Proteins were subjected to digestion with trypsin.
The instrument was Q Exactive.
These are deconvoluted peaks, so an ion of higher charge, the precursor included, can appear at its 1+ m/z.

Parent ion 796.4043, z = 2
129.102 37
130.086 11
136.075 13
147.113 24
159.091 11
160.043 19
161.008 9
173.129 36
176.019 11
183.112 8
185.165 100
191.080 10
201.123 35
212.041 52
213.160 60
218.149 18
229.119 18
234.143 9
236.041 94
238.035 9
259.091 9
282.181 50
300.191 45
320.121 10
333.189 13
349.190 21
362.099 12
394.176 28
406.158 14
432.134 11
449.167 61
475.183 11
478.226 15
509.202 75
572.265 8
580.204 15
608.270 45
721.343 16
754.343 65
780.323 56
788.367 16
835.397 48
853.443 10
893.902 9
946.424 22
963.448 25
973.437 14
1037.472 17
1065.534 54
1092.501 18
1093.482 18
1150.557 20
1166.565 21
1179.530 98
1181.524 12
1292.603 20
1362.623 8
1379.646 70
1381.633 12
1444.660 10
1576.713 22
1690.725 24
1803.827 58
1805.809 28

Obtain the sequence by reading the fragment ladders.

The neutral mass calculated from the precursor m/z 796.4043 and charge 2+ is 1590.794 Da.

y series, C-terminal end first, starting from the mass of water plus a proton (19.018):
y1 147.113: +128.095 = K
y2 234.143: +87.030 = S
y3 394.176: +160.033 = C(+57.02)
y4 509.202: +115.026 = D
y5 608.270: +99.068 = V
y7 835.397: +227.127 = possibly A + R, or L/I + N, or Q + V
y8 963.448: +128.051 = Q
y9 1092.501: +129.053 = E
y10 1179.530: +87.029 = S
y11 1292.603: +113.073 = L/I
y12 1379.646: +87.043 = S
What remains between the final y ion and the whole peptide (MH+)? 212.16 = possibly L/I + V

b-ion ladder, read starting at the N-terminus, from a single proton (1.007):
b2 213.160: +212.153 = possibly L/I + V
b3 300.191: +87.031 = S

Combined: <212.153>SLSEQ<227.127>VDC[Carbamidomethyl]SK. These steps give only the mass of each gap. Read L as L or I.

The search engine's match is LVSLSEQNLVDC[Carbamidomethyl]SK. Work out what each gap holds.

212.153 = LV (calculated 212.152)
227.127 = NL (calculated 227.127)
Calculated mass 1590.792 Da; observed 1590.794 Da.

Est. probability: 99%
Fragment matches:
129.102 y1-18
130.086 y1-17
147.113 y1
173.129 internal SL-28
183.112 internal SL-18
185.165 a2
201.123 internal SL
213.160 b2
234.143 y2
282.181 b3-18
300.191 b3
394.176 y3
509.202 y4
608.270 y5
835.397 y7
853.443 b8-18
946.424 y8-17
963.448 y8
1092.501 y9
1179.530 y10
1292.603 y11
1362.623 y12-17
1379.646 y12